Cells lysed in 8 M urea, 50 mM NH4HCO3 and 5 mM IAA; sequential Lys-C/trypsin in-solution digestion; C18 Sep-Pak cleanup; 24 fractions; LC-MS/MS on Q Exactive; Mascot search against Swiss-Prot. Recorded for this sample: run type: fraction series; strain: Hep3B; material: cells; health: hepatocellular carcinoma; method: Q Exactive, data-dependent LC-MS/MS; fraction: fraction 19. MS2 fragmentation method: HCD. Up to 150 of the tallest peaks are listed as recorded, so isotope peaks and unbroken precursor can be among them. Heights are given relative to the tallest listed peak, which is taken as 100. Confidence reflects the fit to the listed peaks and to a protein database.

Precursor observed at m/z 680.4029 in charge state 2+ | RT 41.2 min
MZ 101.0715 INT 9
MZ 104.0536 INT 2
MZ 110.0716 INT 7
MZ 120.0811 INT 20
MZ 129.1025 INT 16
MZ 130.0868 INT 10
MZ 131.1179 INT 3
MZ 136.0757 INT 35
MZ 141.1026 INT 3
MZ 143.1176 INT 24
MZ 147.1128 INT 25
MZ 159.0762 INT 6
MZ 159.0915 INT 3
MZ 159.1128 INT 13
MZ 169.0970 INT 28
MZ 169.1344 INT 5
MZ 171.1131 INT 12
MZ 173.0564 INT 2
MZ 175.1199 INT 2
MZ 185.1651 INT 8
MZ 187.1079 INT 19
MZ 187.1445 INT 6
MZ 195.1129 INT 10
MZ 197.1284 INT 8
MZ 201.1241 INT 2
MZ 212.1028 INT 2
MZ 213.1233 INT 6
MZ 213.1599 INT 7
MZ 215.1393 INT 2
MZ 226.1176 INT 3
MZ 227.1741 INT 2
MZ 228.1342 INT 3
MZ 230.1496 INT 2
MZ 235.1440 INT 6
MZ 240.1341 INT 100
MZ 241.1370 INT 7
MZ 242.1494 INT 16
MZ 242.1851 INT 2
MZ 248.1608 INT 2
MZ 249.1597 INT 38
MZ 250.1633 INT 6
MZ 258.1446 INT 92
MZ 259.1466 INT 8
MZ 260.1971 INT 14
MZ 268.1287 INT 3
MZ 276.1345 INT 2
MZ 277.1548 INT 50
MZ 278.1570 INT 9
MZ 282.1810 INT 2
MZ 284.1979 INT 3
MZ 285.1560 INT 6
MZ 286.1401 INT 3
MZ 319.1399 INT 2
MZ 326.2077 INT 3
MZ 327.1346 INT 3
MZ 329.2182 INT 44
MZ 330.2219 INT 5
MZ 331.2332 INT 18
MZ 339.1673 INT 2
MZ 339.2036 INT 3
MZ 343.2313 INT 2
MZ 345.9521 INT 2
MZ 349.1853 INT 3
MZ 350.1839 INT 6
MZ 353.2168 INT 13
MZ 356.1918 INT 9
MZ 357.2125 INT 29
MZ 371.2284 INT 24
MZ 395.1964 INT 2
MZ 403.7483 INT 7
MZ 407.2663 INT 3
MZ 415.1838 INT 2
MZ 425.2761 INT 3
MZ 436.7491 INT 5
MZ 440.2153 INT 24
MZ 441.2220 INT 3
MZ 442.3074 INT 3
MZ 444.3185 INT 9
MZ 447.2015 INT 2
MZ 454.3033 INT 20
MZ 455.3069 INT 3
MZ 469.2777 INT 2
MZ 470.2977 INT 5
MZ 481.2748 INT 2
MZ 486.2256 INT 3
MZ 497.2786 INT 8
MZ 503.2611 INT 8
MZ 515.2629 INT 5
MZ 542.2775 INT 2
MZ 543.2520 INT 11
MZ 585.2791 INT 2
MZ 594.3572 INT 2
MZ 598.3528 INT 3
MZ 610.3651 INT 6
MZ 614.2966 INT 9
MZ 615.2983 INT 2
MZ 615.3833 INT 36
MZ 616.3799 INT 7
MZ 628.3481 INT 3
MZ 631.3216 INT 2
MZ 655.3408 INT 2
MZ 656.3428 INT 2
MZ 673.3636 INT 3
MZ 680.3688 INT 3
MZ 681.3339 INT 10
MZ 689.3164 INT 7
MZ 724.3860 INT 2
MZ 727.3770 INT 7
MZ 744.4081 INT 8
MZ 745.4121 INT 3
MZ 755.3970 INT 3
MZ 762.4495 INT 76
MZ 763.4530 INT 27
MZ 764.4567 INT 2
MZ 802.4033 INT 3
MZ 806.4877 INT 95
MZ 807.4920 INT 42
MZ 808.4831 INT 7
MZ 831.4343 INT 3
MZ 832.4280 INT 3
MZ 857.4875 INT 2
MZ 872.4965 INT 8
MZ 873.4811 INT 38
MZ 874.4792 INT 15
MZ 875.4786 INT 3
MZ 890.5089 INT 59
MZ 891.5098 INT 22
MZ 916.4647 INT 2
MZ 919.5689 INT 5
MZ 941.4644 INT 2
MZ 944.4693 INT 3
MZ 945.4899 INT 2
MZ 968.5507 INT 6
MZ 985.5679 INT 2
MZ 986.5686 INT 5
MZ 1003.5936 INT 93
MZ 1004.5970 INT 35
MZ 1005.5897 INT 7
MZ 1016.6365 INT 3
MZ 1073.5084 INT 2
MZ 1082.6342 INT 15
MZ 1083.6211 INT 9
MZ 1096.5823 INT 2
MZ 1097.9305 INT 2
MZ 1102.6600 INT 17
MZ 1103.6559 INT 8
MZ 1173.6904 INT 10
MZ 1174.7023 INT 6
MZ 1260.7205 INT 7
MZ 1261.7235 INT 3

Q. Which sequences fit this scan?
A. VSAVLQFGNIALK
Posterior probability: 99%

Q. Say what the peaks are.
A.
  101.0715 Q immonium
  120.0811 F immonium
  129.1025 y1-H2O
  130.0868 y1-NH3
  143.1176 internal-AV-CO
  147.1128 y1
  159.0762 internal-SA
  159.1128 a2
  169.0970 b2-H2O
  171.1131 internal-AV
  185.1651 internal-VL-CO
  187.1079 b2
  213.1599 internal-VL
  228.1342 internal-NI
  230.1496 a3
  240.1341 b3-H2O
  241.1370 b3-H2O+i
  242.1494 internal-LQ
  242.1851 y2-H2O
  258.1446 b3
  259.1466 b3+i
  260.1971 y2
  276.1345 internal-QF
  284.1979 internal-AVL
  285.1560 internal-GNI
  319.1399 internal-FGN
  329.2182 a4
  330.2219 a4+i
  331.2332 y3
  339.2036 b4-H2O
  356.1918 internal-GNIA
  357.2125 b4
  371.2284 internal-SAVL
  444.3185 y4
  447.2015 internal-QFGN
  470.2977 b5
  598.3528 b6
  615.3833 y6
  762.4495 y7
  763.4530 y7+i
  764.4567 y7+2i
  873.4811 y8-NH3
  874.4792 y8-NH3+i
  875.4786 y8-NH3+2i
  890.5089 y8
  891.5098 y8+i
  986.5686 y9-NH3
  1003.5936 y9
  1004.5970 y9+i
  1102.6600 y10
  1103.6559 y10+i
  1173.6904 y11
  1174.7023 y11+i
  1260.7205 y12
  1261.7235 y12+i

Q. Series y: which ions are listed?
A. y1, y2, y3, y4, y6, y7, y8, y9, y10, y11 and y12.

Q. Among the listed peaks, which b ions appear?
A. b2, b3, b4, b5 and b6.

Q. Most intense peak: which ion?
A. The m/z 240.1341 peak is b3-H2O, meaning the first 3 residues (VSA), charge 1+ after loss of water.